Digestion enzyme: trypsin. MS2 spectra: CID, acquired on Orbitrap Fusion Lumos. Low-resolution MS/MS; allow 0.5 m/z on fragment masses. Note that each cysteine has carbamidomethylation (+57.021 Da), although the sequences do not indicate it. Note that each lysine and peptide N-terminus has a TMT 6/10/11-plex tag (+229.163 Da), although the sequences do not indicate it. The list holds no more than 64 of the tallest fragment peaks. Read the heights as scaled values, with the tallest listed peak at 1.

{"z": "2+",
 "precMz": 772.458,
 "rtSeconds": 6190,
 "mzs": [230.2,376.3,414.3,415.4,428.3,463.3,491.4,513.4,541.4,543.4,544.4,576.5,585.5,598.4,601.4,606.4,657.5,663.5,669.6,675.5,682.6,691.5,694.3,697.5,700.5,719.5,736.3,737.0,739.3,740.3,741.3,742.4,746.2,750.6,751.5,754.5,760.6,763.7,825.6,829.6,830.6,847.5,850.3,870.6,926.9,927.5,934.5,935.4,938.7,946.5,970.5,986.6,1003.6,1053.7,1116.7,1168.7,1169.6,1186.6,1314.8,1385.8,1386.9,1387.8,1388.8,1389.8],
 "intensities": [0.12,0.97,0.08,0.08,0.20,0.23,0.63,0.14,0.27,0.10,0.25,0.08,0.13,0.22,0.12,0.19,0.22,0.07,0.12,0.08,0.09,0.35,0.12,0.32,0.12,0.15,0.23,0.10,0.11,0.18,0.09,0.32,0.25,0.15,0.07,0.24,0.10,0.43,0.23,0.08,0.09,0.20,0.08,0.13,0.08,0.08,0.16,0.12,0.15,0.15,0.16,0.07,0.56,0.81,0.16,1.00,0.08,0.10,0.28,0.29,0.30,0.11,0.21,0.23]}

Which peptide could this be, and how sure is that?
PTLGVQLDDK
Probability correct: 99%

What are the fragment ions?
376.3 (y1); 415.4 (y5-H2O 2+); 428.3 (b2); 491.4 (y2); 513.4 (a3); 541.4 (b3); 598.4 (b4); 606.4 (y3); 697.5 (b5); 719.5 (y4); 763.7 (prec-H2O 2+); 825.6 (b6); 829.6 (y5-H2O); 847.5 (y5); 938.7 (b7); 946.5 (y6); 986.6 (y7-NH3); 1003.6 (y7); 1053.7 (b8); 1116.7 (y8); 1168.7 (b9); 1169.6 (b9 13C)

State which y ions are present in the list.
y1, y2, y3, y4, y5, y6, y7 and y8.